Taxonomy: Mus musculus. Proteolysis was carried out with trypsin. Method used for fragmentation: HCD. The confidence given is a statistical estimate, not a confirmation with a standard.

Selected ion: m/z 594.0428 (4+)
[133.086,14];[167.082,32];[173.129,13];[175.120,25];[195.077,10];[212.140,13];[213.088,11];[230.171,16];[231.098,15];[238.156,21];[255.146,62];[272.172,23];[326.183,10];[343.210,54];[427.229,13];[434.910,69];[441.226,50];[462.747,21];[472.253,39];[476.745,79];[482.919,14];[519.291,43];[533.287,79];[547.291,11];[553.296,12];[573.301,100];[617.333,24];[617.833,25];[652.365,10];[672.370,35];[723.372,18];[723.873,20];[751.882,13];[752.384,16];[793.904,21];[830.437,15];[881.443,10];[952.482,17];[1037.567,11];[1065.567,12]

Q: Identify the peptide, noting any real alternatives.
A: [TMT6plex]-HRDGGEALVS[Phospho]PDGTVTEAPR
Estimated confidence: very strong
Other contenders: none in contention

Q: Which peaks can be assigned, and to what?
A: y1 = 175.12, PD internal = 213.09, intact tag = 230.17, TE internal = 231.10, y2-NH3 = 255.15, y2 = 272.17, y3-NH3 = 326.18, y3 = 343.21, b6(2+) = 441.23, y4 = 472.25, b7(2+) = 476.75, b8(2+) = 533.29, y5 = 573.30, b10-H3PO4(2+) = 617.33, b10-H3PO4(2+)+i = 617.83, y6 = 672.37, b12-H3PO4(2+) = 723.37, b12-H3PO4(2+)+i = 723.87, b13-H3PO4(2+) = 751.88, b13-H3PO4(2+)+i = 752.38, y8 = 830.44, b6 = 881.44, b7 = 952.48, a8 = 1037.57, b8 = 1065.57

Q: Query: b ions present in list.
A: b6, b7 and b8.

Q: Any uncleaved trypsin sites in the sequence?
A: The enzyme failed to cut after R2, giving a count of 1.

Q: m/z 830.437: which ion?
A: m/z 830.437, ion y8, the last 8 residues (GTVTEAPR), charge 1+.